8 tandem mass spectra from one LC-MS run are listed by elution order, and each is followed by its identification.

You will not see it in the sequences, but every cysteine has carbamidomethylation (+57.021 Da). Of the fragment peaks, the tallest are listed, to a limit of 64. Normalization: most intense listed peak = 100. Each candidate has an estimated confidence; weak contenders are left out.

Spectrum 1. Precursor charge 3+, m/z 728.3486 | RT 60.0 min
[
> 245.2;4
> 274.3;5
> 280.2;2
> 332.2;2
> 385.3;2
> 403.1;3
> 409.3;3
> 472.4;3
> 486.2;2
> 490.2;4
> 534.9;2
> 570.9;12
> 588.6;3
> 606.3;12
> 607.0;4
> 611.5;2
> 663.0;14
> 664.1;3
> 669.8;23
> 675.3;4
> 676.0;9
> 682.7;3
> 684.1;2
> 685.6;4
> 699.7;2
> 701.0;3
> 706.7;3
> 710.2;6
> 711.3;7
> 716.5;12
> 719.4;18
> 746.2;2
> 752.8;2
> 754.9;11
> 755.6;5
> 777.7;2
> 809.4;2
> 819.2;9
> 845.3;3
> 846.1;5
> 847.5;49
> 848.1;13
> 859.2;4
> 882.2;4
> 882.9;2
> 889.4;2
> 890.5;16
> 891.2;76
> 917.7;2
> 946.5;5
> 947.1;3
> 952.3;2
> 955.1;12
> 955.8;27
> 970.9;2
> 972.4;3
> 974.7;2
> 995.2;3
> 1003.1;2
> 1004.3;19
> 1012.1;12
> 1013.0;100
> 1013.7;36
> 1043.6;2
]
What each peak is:
* 280.2 = y2
* 409.3 = y3
* 845.3 = y7
* 570.9 = y10(2+)
* 606.3 = y11(2+)
* 663.0 = y12(2+)
* 719.4 = y13(2+)
* 754.9 = y14(2+)
* 819.2 = y15(2+)
* 847.5 = y16(2+)
* 891.2 = y17(2+)
* 955.8 = y18(2+)
* 1013.0 = y19(2+)
* 676.0 = y19(3+)
* 403.1 = b4
* 490.2 = b5
* 675.3 = b7
* 746.2 = b8
* 972.4 = b10
* 1043.6 = b11
* 669.8 = b14(2+)
* 1004.3 = y19-H2O(2+) or y19-NH3(2+)
Possible sequences: {"SADESGQALLAASHYASDEVR[+6.0201]": "99%"}
Order not shown by the fragments: S1-A2, A12-H14, Y15-D18, V20-R21

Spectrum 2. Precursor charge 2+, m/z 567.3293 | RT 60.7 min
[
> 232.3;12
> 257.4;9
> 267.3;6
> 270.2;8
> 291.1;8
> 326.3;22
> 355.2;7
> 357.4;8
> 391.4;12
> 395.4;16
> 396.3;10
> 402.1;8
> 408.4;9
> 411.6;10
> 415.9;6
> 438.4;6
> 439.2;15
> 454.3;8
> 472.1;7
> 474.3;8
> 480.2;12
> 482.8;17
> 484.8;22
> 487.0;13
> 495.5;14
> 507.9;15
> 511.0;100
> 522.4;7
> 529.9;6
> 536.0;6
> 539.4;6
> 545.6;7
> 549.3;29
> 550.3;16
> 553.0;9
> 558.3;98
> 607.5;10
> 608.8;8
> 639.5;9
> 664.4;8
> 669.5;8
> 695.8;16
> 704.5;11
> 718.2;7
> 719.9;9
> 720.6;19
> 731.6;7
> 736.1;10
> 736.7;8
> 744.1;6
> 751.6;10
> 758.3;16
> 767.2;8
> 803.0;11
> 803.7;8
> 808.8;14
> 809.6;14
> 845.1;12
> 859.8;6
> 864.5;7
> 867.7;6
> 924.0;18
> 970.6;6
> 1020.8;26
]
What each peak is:
* 267.3 = y2
* 495.5 = y4
* 608.8 = y5
* 695.8 = y6
* 808.8 = y7
* 1020.8 = y9
* 511.0 = y9(2+)
* 326.3 = b3
* 639.5 = b6
* 867.7 = b8
* 720.6 = b7-H2O
* 558.3 = precursor-H2O(2+)
Possible sequences: {"LPDLSLVENK[+6.0201]": "99%"}
Order not shown by the fragments: P2-D3, V7-E8, N9-K10

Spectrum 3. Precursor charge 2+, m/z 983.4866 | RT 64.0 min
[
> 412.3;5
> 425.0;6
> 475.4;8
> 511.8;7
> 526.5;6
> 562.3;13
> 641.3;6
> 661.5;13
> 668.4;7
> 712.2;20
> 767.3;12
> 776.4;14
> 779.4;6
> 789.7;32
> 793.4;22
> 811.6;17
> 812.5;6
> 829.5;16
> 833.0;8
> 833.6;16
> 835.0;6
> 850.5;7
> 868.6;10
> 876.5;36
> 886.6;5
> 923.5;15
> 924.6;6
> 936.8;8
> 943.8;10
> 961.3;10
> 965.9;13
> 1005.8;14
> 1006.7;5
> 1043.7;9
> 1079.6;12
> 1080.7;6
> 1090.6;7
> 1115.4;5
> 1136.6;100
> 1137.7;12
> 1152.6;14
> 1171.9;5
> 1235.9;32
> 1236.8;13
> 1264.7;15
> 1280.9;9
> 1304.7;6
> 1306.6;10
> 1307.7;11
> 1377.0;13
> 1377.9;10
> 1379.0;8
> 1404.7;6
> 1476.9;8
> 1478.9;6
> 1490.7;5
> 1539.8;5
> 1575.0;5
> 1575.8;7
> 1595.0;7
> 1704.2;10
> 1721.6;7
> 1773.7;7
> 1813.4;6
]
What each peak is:
* 779.4 = y7
* 876.5 = y8
* 1005.8 = y9
* 1136.6 = y10
* 1264.7 = y11
* 1476.9 = y13
* 961.3 = b8
* 1090.6 = b9
* 1006.7 = y9 isotope
* 1137.7 = y10 isotope
Possible sequences: {"ICSEVLQMEPDNVNALK[+6.0201]": "99%"}
Order not shown by the fragments: I1-E4, V5-L6, D11-K17

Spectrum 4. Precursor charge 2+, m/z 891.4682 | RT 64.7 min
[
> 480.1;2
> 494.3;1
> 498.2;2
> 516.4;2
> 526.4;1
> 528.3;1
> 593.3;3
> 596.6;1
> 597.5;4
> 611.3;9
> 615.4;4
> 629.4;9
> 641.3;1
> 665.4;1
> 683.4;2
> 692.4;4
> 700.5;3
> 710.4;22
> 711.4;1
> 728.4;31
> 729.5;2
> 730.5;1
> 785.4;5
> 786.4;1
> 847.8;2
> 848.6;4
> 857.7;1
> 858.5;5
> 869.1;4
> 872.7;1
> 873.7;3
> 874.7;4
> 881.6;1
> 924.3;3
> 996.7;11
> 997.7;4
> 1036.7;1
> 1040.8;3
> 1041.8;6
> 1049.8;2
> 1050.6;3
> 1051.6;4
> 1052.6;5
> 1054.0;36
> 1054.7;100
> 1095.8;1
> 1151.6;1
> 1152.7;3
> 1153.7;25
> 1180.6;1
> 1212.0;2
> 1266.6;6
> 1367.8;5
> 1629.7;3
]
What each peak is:
* 858.5 = y7
* 1054.7 = y9
* 1153.7 = y10
* 1266.6 = y11
* 1367.8 = y12
* 629.4 = b6
* 728.4 = b7
* 1629.7 = b15
* 593.3 = y5-H2O
* 710.4 = b7-H2O
* 700.5 = a7
* 611.3 = y5 or b6-H2O
* 711.4 = b7-H2O isotope
* 729.5 = b7 isotope
Possible sequences: {"LSDVTLVPVSCSELEK[+6.0201]": "90%"}
Order not shown by the fragments: L1-V4, P8-V9, S10-E15

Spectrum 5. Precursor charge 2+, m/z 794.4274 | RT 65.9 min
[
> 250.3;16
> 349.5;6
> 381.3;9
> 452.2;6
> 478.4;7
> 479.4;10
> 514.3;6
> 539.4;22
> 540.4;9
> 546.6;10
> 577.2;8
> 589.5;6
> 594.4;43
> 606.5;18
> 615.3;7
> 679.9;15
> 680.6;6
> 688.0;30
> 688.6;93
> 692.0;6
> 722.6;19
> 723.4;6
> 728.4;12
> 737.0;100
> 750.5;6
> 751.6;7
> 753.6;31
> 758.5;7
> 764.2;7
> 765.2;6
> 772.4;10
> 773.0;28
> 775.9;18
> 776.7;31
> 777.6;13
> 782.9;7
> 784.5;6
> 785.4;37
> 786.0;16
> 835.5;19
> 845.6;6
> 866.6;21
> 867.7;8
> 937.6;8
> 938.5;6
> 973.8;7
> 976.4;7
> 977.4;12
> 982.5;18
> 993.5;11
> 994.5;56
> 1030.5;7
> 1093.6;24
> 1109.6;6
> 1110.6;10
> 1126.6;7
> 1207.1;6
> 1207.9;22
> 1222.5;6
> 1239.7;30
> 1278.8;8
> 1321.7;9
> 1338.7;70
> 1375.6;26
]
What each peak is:
* 250.3 = y2
* 349.5 = y3
* 478.4 = y4
* 606.5 = y5
* 753.6 = y6
* 866.6 = y7
* 994.5 = y8
* 1207.9 = y10
* 1278.8 = y11
* 688.6 = y12(2+)
* 737.0 = y13(2+)
* 381.3 = b4
* 594.4 = b6
* 722.6 = b7
* 835.5 = b8
* 982.5 = b9
* 1110.6 = b10
* 1239.7 = b11
* 1338.7 = b12
* 589.5 = y5-NH3
* 577.2 = b6-NH3
* 1222.5 = b11-NH3
* 1321.7 = b12-NH3
* 1093.6 = y9 or b10-NH3
* 785.4 = precursor-H2O(2+)
* 723.4 = b7 isotope
* 867.7 = y7 isotope
Possible sequences: {"DPPANVQLFQEVPK[+6.0201]": "99%"}
Order not shown by the fragments: N5-V6, P13-K14

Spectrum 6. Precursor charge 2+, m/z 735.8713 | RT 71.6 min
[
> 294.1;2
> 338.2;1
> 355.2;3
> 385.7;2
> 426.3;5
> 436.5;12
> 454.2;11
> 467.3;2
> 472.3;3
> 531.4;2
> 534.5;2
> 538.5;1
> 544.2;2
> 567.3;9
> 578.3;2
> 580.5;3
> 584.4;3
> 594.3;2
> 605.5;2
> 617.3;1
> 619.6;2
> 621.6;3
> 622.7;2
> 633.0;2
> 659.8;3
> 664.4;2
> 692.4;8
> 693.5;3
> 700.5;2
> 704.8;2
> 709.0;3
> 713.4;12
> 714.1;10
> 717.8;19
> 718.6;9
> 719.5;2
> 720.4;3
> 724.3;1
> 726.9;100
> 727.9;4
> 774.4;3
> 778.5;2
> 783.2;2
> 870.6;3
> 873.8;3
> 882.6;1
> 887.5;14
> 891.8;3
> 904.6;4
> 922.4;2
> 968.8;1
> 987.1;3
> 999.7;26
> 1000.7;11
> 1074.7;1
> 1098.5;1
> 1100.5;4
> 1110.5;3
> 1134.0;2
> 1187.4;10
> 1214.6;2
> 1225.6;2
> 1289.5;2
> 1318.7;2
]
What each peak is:
* 467.3 = y4
* 580.5 = y5
* 887.5 = y7
* 1214.6 = y10
* 584.4 = b5
* 891.8 = b7
* 1318.7 = b11
* 870.6 = y7-NH3
* 355.2 = b3-NH3
* 454.2 = b4-NH3
* 567.3 = b5-NH3
* 726.9 = precursor-H2O(2+)
Possible sequences: {"QQDVLCFLEANK[+6.0201]": "99%"}
Order not shown by the fragments: D3-L5, C6-F7, E9-N11

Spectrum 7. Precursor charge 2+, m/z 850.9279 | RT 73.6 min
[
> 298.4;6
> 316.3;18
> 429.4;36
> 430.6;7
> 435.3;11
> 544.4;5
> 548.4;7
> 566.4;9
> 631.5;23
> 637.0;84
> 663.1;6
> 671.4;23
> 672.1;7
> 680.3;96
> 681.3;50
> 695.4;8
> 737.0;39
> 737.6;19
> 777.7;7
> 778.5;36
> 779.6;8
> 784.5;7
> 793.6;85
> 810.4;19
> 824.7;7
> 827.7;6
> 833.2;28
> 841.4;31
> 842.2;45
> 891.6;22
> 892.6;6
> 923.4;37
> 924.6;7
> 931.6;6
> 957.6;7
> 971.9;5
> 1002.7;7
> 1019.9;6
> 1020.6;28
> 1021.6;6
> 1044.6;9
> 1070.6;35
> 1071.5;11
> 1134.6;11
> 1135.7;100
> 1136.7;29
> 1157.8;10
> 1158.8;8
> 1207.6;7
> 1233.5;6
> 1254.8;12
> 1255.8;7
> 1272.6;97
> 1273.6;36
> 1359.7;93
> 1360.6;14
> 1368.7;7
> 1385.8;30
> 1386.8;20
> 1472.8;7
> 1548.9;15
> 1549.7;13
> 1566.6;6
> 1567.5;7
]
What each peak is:
* 316.3 = y2
* 544.4 = y4
* 631.5 = y5
* 778.5 = y6
* 891.6 = y7
* 1020.6 = y8
* 1135.7 = y9
* 1359.7 = y11
* 680.3 = y11(2+)
* 1472.8 = y12
* 737.0 = y12(2+)
* 793.6 = y13(2+)
* 566.4 = b5
* 810.4 = b7
* 923.4 = b8
* 1070.6 = b9
* 1157.8 = b10
* 1385.8 = b12
* 1548.9 = b13
* 298.4 = y2-H2O
* 1002.7 = y8-H2O
* 671.4 = y11-H2O(2+)
* 784.5 = y13-H2O(2+)
* 548.4 = b5-H2O
* 429.4 = y3 or b4
* 637.0 = y10(2+) or b11(2+)
* 1254.8 = b11-H2O or y10-H2O
* 1272.6 = y10 or b11
* 842.2 = precursor-H2O(2+)
* 779.6 = y6 isotope
* 892.6 = y7 isotope
* 924.6 = b8 isotope
* 1021.6 = y8 isotope
* 1071.5 = b9 isotope
* 1136.7 = y9 isotope
* 1158.8 = b10 isotope
* 1360.6 = y11 isotope
* 1386.8 = b12 isotope
* 1549.7 = b13 isotope
Possible sequences: {"DLISHDELFSDIYK[+6.0201]": "99%"}
Order not shown by the fragments: S4-H5, D11-I12

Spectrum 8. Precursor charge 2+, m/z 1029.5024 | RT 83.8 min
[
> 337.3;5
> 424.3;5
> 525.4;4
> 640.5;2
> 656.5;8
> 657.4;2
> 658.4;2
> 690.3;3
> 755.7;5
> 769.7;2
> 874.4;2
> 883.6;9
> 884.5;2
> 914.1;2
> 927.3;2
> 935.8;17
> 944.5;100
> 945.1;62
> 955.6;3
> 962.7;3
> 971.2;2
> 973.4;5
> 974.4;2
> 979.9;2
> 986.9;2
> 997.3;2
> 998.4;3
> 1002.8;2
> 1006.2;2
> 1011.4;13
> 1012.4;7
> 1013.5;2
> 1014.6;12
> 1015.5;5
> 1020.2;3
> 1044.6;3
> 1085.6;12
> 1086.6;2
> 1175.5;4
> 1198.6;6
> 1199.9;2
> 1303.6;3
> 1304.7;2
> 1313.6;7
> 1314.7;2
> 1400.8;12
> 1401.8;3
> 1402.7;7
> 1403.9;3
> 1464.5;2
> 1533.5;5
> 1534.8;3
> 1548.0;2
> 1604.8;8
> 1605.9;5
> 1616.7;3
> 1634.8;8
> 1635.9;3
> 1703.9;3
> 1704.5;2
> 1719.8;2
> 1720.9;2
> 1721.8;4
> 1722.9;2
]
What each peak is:
* 337.3 = y3
* 424.3 = y4
* 525.4 = y5
* 656.5 = y6
* 755.7 = y7
* 883.6 = y8
* 1014.6 = y9
* 1085.6 = y10
* 1198.6 = y11
* 1313.6 = y12
* 1400.8 = y13
* 1548.0 = y14
* 1604.8 = y15
* 944.5 = y18(2+)
* 658.4 = b7
* 973.4 = b10
* 1044.6 = b11
* 1175.5 = b12
* 1303.6 = b13
* 1402.7 = b14
* 1634.8 = b16
* 1721.8 = b17
* 935.8 = y18-H2O(2+)
* 640.5 = b7-H2O
* 955.6 = b10-H2O
* 1616.7 = b16-H2O
* 1703.9 = b17-H2O
* 657.4 = y6 isotope
* 884.5 = y8 isotope
* 974.4 = b10 isotope
* 1015.5 = y9 isotope
* 1086.6 = y10 isotope
* 1304.7 = b13 isotope
* 1314.7 = y12 isotope
* 1401.8 = y13 isotope
* 1403.9 = b14 isotope
* 1605.9 = y15 isotope
* 1635.9 = b16 isotope
* 1722.9 = b17 isotope
Possible sequences: {"VAPADGFSDLAMQVMTSPSK[+6.0201]": "99%"}
Order not shown by the fragments: V1-A2, P3-D5, P18-K20

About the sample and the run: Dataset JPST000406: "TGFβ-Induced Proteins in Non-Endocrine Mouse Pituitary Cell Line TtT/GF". Sample origin: Mus musculus. The sample: strain: TtT/GF; material: cultured cells; silac mix: vehicle (light) and SB431542 TGFβ receptor I inhibitor (heavy); fraction: fraction 3. Digestion enzyme: trypsin. The measurements were made on LTQ Orbitrap. MS2 resolution: low (0.5 m/z tolerance).